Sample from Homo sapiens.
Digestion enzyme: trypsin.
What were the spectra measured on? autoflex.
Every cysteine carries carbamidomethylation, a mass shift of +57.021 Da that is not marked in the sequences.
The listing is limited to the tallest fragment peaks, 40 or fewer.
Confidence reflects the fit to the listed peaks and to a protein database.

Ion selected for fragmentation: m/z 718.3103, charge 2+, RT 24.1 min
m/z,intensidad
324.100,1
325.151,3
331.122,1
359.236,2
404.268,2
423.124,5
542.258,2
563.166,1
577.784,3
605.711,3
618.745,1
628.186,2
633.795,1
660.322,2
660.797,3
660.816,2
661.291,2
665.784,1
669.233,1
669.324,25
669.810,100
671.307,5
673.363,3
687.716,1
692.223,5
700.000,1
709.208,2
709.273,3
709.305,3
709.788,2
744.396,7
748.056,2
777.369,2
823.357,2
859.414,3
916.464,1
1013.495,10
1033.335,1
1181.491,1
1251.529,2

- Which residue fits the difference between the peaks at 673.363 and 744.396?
  They sit 71.033 apart, and that matches alanine (A) (residue mass 71.037).

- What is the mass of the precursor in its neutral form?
  1434.606 Da, obtained as 2 × (m/z − 1.00728).

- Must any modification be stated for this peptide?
  Yes, it carries phosphorylation on S4.

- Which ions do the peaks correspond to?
  359.24 y3 +AIR, 673.36 y6 +GEQ, 744.40 y7 +A, 859.41 y8 +D, 1013.50 y10 +PG, 1251.53 y12 +AS[Phospho], 423.12 b4, 692.22 b7 +PGD, 325.15 b4-H3PO4, 669.32 prec-H3PO4(2+), 709.31 prec-H2O(2+), 709.79 prec-NH3(2+)

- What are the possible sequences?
  #1 PSAS[Phospho]PGDAGEQAIR | very strong, 98%

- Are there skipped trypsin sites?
  No site was missed.